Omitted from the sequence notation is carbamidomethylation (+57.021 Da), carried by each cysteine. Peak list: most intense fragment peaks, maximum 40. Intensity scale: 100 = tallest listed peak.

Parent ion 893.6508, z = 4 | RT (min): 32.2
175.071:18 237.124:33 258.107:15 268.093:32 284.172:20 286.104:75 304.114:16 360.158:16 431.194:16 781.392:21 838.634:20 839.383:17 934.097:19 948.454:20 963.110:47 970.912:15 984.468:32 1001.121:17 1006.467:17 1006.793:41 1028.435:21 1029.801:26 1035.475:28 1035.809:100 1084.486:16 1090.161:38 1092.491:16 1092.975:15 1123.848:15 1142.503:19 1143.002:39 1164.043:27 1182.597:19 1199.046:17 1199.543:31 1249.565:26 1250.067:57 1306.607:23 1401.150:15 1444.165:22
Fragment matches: y2 284.172; y15++ 970.912; y16++ 1028.435; y17++ 1092.491; y18++ 1143.002; y19++ 1199.543; y20++ 1250.067; y21++ 1306.607; y23+++ 934.097; y24++ 1444.165; y24+++ 963.110; y25+++ 1006.793; y26+++ 1035.809; y27+++ 1090.161; y28+++ 1123.848; b3 304.114; b29+++ 1142.503; b3-H2O 286.104; a2 175.071
Rank 1: DSTYSMSSTLTLTKDEYERH(ox)NSYTCEATHK - possible or DSTYSMSSTLTLTKDEYERHNSYTCEATH(ox)K - unlikely
Localization is not certain.
Neutral mass: 3570.574 Da

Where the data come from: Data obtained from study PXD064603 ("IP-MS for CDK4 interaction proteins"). Sample source (organism): Homo sapiens. Sample conditions: strain: HEK-293T; material: cells; genotype: Flag-CDK4 overexpression; treatment: anti-Flag immunoprecipitation; time: 48 h after transfection; extract: Flag M2-agarose pull-down, SDS-PAGE. Proteolysis: trypsin. MS instrument: Orbitrap Fusion Lumos | fragmentation: HCD.